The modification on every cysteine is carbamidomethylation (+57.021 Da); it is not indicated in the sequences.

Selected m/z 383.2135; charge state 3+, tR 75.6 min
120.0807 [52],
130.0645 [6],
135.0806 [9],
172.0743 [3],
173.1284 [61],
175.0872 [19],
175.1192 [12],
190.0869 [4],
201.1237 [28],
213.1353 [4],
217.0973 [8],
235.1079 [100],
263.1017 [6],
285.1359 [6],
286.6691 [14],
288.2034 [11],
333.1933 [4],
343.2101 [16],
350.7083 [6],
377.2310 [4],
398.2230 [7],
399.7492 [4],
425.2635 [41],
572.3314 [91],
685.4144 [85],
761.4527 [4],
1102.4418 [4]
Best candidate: DFSLLFHIR, probability 99%
Precursor error: +0.1 ppm | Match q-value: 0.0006 | Protein: Collagen alpha-1(XVIII) chain (COL18A1, P39060) | Position in protein: 506-514 | Organism: Homo sapiens | Order not fixed by the main ion series: D1-F2
Identified fragments: immonium F (120.0807) | int(SL-CO) (173.1284) | y(1) (175.1192) | int(SL) (201.1237) | y(3)++ (213.1353) | a(2) (235.1079) | b(2) (263.1017) | int(FH) (285.1359) | y(4)++ (286.6691) | y(2) (288.2034) | y(5)++ (343.2101) | y(6)++ (399.7492) | y(3) (425.2635) | y(4) (572.3314) | y(5) (685.4144)

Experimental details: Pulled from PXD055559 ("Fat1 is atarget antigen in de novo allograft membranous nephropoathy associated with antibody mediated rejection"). The biological material was derived from Homo sapiens. Sample details: material: kidney allograft glomeruli (laser-microdissected, FFPE). Enzymatic digestion was performed using trypsin. Tandem mass spectra were obtained on Q Exactive.